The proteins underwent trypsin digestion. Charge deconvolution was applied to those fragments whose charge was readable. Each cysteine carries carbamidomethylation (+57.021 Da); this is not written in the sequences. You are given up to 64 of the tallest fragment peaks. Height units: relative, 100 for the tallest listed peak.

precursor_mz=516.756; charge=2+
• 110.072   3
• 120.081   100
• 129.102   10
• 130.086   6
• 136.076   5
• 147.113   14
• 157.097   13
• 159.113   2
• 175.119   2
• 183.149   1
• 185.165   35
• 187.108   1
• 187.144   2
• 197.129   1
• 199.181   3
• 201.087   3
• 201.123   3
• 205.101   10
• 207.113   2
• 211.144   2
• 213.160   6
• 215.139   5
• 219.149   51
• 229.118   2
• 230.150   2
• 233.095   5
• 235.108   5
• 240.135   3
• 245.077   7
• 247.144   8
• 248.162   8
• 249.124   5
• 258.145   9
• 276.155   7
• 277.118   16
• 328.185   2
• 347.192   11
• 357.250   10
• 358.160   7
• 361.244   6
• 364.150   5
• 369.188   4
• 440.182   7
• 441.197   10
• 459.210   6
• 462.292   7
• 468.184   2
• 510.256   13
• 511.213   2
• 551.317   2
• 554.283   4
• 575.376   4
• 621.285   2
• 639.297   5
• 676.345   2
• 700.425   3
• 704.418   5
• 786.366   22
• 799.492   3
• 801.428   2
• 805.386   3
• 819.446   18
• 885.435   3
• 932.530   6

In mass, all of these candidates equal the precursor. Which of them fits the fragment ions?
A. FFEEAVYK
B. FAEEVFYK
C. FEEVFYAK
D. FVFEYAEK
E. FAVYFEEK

D, that is, FVFEYAEK. Matches (b and y ions) = 2 for A, 2 for B, 3 for C, 8 for D and 3 for E.

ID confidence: firm
Labelled peaks: 120.081 -> immonium F | 129.102 -> y1-H2O | 130.086 -> y1-NH3 | 136.076 -> immonium Y | 147.113 -> y1 | 201.087 -> int(AE) | 207.113 -> int(YA-CO) | 219.149 -> a2 | 235.108 -> int(YA) | 247.144 -> b2 | 249.124 -> int(FE-CO) | 258.145 -> y2-H2O | 276.155 -> y2 | 277.118 -> int(FE) | 347.192 -> y3 | 364.150 -> int(EYA) | 440.182 -> int(FEY) | 510.256 -> y4 | 621.285 -> y5-H2O | 639.297 -> y5 | 786.366 -> y6 | 885.435 -> y7